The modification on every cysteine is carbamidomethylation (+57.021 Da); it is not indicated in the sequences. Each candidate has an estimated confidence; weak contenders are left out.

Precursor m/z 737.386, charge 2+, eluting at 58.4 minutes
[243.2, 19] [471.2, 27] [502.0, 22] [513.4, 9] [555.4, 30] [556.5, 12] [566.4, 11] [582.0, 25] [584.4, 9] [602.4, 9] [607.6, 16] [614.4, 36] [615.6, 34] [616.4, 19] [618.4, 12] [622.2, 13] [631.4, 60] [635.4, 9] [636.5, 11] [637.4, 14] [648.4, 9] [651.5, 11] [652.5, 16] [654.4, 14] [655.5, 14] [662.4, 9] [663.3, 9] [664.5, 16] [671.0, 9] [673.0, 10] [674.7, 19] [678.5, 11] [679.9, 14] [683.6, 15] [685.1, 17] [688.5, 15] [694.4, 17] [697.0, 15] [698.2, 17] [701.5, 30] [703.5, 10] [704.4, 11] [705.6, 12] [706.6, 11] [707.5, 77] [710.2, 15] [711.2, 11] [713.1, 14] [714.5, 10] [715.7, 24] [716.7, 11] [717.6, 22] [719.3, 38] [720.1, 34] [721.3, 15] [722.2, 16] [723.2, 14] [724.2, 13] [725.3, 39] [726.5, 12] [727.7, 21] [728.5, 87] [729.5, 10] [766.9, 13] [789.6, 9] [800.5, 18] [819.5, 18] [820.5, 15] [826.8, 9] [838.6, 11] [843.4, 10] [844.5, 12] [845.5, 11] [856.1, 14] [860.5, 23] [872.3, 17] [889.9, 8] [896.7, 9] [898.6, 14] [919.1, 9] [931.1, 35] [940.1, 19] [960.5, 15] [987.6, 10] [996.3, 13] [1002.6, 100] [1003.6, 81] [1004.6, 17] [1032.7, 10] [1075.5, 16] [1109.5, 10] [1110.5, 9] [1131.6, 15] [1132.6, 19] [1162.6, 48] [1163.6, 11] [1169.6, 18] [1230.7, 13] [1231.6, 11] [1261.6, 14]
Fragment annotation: prec-H2O 2+ = 728.5, y12 2+ = 631.4, y11 = 1162.6, y6 = 614.4, y11 2+ = 582.0, b8 = 860.5, y8 = 800.5, b11 = 1169.6, y10 = 1075.5, y9 = 960.5, y12 = 1261.6, y11 isotope = 1163.6
First choice: VLVSDCGEPVLGTK (confidence 99%)
Modifications: only the fixed ones
Molecular formula: C63H108N16O22S
Calculated mass: 1472.7545 Da
Bonds covered: 7 of 13
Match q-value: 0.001
Species: Homo sapiens
Termini: one end was not made by the enzyme

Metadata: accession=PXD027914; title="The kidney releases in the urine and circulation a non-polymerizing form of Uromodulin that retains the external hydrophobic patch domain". Sample from Homo sapiens. Conditions of this sample: method: Orbitrap Fusion Lumos, trypsin digest, CID. Digested with trypsin. Fragmentation was done with CID. Fragment masses are of low resolution, good to about 0.5 m/z.